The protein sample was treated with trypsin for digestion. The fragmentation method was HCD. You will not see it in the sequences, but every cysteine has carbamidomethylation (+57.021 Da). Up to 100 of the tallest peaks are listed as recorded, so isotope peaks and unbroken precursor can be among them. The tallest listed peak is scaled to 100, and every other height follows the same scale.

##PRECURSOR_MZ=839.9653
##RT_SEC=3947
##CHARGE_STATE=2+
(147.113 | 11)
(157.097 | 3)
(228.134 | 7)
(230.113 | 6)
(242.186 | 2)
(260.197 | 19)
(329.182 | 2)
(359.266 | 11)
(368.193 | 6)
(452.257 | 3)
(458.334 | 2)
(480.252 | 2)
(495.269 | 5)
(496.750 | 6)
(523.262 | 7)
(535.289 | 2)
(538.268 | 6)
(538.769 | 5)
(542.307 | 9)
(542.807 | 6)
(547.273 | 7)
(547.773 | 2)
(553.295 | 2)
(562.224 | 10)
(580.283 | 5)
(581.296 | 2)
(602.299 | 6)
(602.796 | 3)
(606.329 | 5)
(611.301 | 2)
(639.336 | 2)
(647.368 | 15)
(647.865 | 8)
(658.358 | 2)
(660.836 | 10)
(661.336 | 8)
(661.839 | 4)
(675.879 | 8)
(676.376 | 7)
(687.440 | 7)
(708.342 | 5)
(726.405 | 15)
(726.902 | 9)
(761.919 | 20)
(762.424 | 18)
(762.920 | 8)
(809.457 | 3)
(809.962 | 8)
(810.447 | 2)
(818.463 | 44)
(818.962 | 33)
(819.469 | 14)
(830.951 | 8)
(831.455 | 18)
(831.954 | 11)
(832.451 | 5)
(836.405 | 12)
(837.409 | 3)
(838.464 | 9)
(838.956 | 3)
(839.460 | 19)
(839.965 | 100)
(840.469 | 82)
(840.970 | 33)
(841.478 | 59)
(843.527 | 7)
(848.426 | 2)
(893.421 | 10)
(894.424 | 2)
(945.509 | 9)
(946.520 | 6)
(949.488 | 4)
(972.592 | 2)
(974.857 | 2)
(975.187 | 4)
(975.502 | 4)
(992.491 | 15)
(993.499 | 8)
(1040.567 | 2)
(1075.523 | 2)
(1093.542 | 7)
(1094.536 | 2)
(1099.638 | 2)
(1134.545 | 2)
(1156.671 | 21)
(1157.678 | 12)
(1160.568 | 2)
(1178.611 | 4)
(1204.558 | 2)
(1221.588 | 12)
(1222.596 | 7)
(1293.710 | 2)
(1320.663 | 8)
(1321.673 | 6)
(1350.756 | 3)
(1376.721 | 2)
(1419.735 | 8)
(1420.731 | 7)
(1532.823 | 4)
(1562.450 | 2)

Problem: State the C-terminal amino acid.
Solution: Lysine, symbol K.

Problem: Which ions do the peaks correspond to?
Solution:
m/z 147.113: y1+ +K
m/z 260.197: y2+ +L
m/z 359.266: y3+ +V
m/z 458.334: y4+ +V
m/z 687.440: y6+ +TQ
m/z 843.527: y8+ +GV
m/z 1099.638: y10+ +QQ
m/z 1156.671: y11+ +G
m/z 647.368: y12++ +H
m/z 1350.756: y13+ +G
m/z 675.879: y13++
m/z 726.405: y14++ +T
m/z 761.919: y15++ +A
m/z 157.097: b1+ +[Carbamyl]-I
m/z 228.134: b2+ +A
m/z 329.182: b3+ +T
m/z 523.262: b5+ +GH
m/z 580.283: b6+ +G
m/z 708.342: b7+ +Q
m/z 836.405: b8+ +Q
m/z 893.421: b9+ +G
m/z 992.491: b10+ +V
m/z 496.750: b10++
m/z 1093.542: b11+ +T
m/z 547.273: b11++
m/z 1221.588: b12+ +Q
m/z 611.301: b12++
m/z 1320.663: b13+ +V
m/z 660.836: b13++
m/z 1419.735: b14+ +V
m/z 1532.823: b15+ +L
m/z 242.186: y2-H2O+
m/z 368.193: b4-H2O+
m/z 1075.523: b11-H2O+
m/z 538.268: b11-H2O++
m/z 1204.558: b12-NH3+
m/z 602.299: b12-H2O++
m/z 495.269: a5+
m/z 830.951: precursor-H2O++
m/z 831.455: precursor-NH3++
m/z 839.965: precursor++
m/z 230.113: internal TQ
m/z 538.769: b11-H2O++ M+1
m/z 547.773: b11++ M+1
m/z 602.796: b12-H2O++ M+1
m/z 647.865: y12++ M+1
m/z 661.336: b13++ M+1
m/z 661.839: b13++ M+2
m/z 676.376: y13++ M+1
m/z 726.902: y14++ M+1
m/z 762.424: y15++ M+1
m/z 762.920: y15++ M+2
m/z 831.954: precursor-NH3++ M+1
m/z 832.451: precursor-NH3++ M+2
m/z 837.409: b8+ M+1
m/z 840.469: precursor++ M+1
m/z 840.970: precursor++ M+2
m/z 841.478: precursor++ M+3
m/z 894.424: b9+ M+1
m/z 993.499: b10+ M+1
m/z 1094.536: b11+ M+1
m/z 1157.678: y11+ M+1
m/z 1222.596: b12+ M+1
m/z 1321.673: b13+ M+1
m/z 1420.731: b14+ M+1

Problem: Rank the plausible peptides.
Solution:
  [Carbamyl]-IATGHGQQGVTQVVLK, very strong

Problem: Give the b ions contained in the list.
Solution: b1, b2, b3, b5, b6, b7, b8, b9, b10, b11, b12, b13, b14 and b15.